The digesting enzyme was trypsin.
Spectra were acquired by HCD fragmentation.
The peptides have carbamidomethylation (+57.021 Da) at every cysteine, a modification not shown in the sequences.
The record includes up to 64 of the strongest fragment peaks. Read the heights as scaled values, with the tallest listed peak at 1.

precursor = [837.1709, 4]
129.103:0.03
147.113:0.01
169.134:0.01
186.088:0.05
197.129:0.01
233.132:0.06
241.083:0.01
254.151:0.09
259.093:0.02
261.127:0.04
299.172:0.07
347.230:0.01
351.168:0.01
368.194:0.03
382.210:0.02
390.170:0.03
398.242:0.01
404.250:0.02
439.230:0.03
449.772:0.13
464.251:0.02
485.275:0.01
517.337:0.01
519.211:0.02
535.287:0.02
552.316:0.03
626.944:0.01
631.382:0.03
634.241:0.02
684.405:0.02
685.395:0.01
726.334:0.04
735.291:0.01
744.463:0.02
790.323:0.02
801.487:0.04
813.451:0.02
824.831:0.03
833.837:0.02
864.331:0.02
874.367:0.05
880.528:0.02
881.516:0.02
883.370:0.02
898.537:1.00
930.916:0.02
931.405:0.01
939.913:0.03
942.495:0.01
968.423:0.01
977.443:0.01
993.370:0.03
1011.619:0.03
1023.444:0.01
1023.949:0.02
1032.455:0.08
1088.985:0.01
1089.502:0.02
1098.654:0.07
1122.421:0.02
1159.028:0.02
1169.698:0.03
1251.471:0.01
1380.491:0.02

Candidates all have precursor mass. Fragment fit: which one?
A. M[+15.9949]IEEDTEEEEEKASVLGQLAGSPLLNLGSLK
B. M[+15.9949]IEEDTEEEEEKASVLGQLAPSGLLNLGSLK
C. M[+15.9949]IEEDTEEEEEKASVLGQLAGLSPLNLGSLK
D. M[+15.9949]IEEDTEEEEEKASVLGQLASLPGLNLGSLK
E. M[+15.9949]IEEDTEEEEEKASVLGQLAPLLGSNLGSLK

D = M[+15.9949]IEEDTEEEEEKASVLGQLASLPGLNLGSLK.

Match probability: 0.99
Fragment annotation: 129.103: y1-H2O | 147.113: y1 | 186.088: int GQ | 197.129: b2-CH4SO | 233.132: a2 | 241.083: int EE-H2O | 259.093: int EE | 261.127: b2 | 299.172: int LGQ | 347.230: y3 | 382.210: int PGLN | 390.170: b3 | 398.242: int VLGQ | 404.250: y4 | 449.772: y9^2 | 517.337: y5 | 519.211: b4 | 552.316: int PGLNLG | 631.382: y6 | 634.241: b5 | 735.291: b6 | 744.463: y7 | 790.323: b13^2 | 801.487: y8 | 824.831: b14-H2O^2 | 833.837: b14^2 | 864.331: b7 | 874.367: b15-H2O^2 | 880.528: y9-H2O | 881.516: y9-NH3 | 883.370: b15^2 | 898.537: y9 | 930.916: b16-H2O^2 | 931.405: b16-NH3^2 | 939.913: b16^2 | 968.423: b17^2 | 993.370: b8 | 1011.619: y10 | 1023.444: b18-H2O^2 | 1023.949: b18-NH3^2 | 1032.455: b18^2 | 1088.985: b19^2 | 1098.654: y11 | 1122.421: b9 | 1159.028: b21-H2O^2 | 1169.698: y12 | 1251.471: b10 | 1380.491: b11